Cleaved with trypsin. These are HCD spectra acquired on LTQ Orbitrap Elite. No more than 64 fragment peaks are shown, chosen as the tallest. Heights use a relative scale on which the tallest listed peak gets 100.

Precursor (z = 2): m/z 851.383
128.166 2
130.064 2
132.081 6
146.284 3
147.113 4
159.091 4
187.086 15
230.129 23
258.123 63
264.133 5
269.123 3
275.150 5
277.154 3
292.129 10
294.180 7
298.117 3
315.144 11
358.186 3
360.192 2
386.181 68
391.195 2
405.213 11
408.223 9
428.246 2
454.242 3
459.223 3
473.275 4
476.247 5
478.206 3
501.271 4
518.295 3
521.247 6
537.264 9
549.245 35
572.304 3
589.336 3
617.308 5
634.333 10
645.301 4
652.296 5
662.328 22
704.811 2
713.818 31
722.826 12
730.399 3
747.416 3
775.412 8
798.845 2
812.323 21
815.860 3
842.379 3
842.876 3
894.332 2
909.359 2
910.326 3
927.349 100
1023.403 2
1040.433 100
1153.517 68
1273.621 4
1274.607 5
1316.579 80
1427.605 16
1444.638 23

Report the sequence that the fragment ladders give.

Charge 2+ and m/z 851.383 put the neutral mass of the precursor at 1700.751 Da.

y ions, from the C-terminus, starting at water plus a proton (19.018):
y1 147.113: +128.095 = K
y2 294.180: +147.067 = F
y3 408.223: +114.043 = N
y4 537.264: +129.041 = E
y5 652.296: +115.032 = D
y6 812.323: +160.027 = C(+57.02)
y7 927.349: +115.026 = D
y8 1040.433: +113.084 = L/I
y9 1153.517: +113.084 = L/I
y10 1316.579: +163.062 = Y
y11 1444.638: +128.059 = Q
Spacing between the final y ion and MH+: 257.12 = perhaps A + W, or E + K, or E + Q (order unknown)

b ions in order from the N-terminus, measured from a proton (1.007):
b2 258.123: +257.116 = perhaps A + W, or E + Q (order unknown)
b3 386.181: +128.058 = Q
b4 549.245: +163.064 = Y
b5 662.328: +113.083 = L/I
b6 775.412: +113.084 = L/I

Sequence with mass gaps: [257.116 Da]QYLLDC(cam)DENFK. L = Leu or Ile.

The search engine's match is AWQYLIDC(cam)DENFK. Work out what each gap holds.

257.116 Da is AW, whose residues add up to 257.116.
Its calculated mass is 1700.750 Da, and the precursor gives 1700.751.

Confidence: very high
Fragment annotation: 147.113 y1, 159.091 imm W, 230.129 a2, 258.123 b2, 264.133 int(QY-CO), 277.154 y2-NH3, 292.129 int(QY), 294.180 y2, 315.144 int(WQ), 358.186 a3, 386.181 b3, 391.195 y3-NH3, 405.213 int(QYL), 408.223 y3, 478.206 int(WQY), 518.295 int(QYLI), 521.247 a4, 537.264 y4, 549.245 b4, 634.333 a5, 645.301 b5-NH3, 652.296 y5, 662.328 b5, 713.818 y11-H2O 2+, 722.826 y11 2+, 747.416 a6, 775.412 b6, 812.323 y6, 815.860 y12 2+, 842.379 parent-H2O 2+, 842.876 parent-H2O 2+ isotope, 910.326 y7-NH3, 927.349 y7, 1023.403 y8-NH3, 1040.433 y8, 1153.517 y9, 1316.579 y10, 1427.605 y11-NH3, 1444.638 y11